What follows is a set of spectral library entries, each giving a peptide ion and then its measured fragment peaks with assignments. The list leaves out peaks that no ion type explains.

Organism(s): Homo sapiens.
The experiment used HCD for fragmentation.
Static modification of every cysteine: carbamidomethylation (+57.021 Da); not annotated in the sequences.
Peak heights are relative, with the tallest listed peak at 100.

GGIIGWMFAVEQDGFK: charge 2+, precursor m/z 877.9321
129.1025:48 [y1-H2O],159.0917:40 [immonium W],177.1018:7 [internal-GF-CO],200.1406:9 [a3],205.0971:9 [internal-GF],
228.1342:88 [b3],244.1100:13 [internal-GW],351.2014:35 [y3],357.1896:7 [internal-IGW],370.2433:20 [a5],
375.1512:7 [internal-GWM],398.2410:7 [b5],466.2310:29 [y4],576.2775:10 [y5-H2O],594.2870:27 [y5],
705.3153:8 [y6-H2O],723.3267:50 [y6],822.3977:41 [y7],893.4371:63 [y8],1040.5056:98 [y9],
1171.5431:96 [y10],1357.6198:48 [y11],1414.6461:100 [y12]
Reliability: 0.99